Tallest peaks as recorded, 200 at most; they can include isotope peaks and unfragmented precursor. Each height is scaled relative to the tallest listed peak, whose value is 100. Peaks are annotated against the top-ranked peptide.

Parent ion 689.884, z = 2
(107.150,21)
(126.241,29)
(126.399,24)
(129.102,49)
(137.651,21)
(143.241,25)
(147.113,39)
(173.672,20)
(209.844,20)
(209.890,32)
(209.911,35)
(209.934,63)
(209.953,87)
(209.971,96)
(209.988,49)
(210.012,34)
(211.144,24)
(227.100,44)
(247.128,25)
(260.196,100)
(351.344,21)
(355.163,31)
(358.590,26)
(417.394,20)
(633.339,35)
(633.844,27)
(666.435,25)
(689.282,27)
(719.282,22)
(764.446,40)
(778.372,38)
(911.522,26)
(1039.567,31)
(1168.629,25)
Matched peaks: y1-H2O = 129.10, y1 = 147.11, b2 = 211.14, y2 = 260.20, y10 2+ = 633.34, y10 2+ iso1 = 633.84, y6 = 764.45, b6 = 778.37, y7 = 911.52, y8 = 1039.57, y9 = 1168.63
Top hit: LPEQFYIIDIK 99%
Modifications: none
Chemical formula: C67H103N13O18
Cleavages seen: 8 of 10
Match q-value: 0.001
Species: Dictyostelium discoideum
Neutral mass: 1377.753 Da
Order not shown by the fragments: I7-D9

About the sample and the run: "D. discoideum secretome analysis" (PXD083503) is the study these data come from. Sample origin: Dictyostelium discoideum. Conditions of this sample: material: culture supernatant (secretome); treatment: starvation; time: 6 h; medium: phosphate buffer-sorbitol with 100 µM CaCl2. Proteolysis: trypsin. The experiment used Q Exactive as its mass spectrometer.